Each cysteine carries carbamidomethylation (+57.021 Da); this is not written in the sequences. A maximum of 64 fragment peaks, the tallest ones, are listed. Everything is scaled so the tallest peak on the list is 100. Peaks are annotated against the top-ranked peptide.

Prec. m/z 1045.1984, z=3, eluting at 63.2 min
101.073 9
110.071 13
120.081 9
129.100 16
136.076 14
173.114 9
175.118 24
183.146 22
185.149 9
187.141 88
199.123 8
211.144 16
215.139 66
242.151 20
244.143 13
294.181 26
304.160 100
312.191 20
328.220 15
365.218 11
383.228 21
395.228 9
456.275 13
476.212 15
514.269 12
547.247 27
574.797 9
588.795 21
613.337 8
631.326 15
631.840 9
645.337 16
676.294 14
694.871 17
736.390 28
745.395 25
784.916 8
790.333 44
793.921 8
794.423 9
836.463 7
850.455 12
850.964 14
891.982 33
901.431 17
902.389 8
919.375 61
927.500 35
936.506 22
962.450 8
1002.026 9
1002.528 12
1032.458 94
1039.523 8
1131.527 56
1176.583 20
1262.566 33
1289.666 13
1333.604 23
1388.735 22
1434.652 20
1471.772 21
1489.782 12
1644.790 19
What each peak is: 110.071 immonium H, 175.118 y1+, 187.141 a2+, 211.144 PL internal, 215.139 b2+, 242.151 LQ internal, 294.181 TPL-H2O internal, 304.160 y2+, 312.191 TPL internal, 328.220 b3+, 383.228 PLTA internal, 476.212 y4+, 514.269 PLTAM internal, 547.247 y5+, 588.795 b10++, 613.337 PLTAMV internal, 645.337 b11++, 676.294 y6+, 694.871 b12++, 736.390 b13-H2O++, 745.395 b13++, 784.916 b14-H2O++, 790.333 y7+, 793.921 b14++, 794.423 b14++ isotope, 891.982 b16-H2O++, 919.375 y8+, 927.500 b17-H2O++, 936.506 b17++, 1002.026 b18++, 1002.528 b18++ isotope, 1032.458 y9+, 1039.523 b9+, 1131.527 y10+, 1176.583 b10+, 1262.566 y11+, 1289.666 b11+, 1333.604 y12+, 1388.735 b12+, 1434.652 y13+, 1471.772 b13-H2O+, 1489.782 b13+, 1644.790 y15+
Matches:
  TILQMSLDHHIVTPLTAMVIENEAGDER (0.99)
Calculated monoisotopic mass: 3132.5584 Da; Error: +4.8 ppm; Share of listed intensity explained: 83%; Cleavages seen: 20 of 27; Observed mass: 3132.573 Da; Stretches of unproven order: T1-I2, Q4-H9, G25-D26

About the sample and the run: Proteolysis was carried out with trypsin. Spectrometer: Q Exactive HF-X.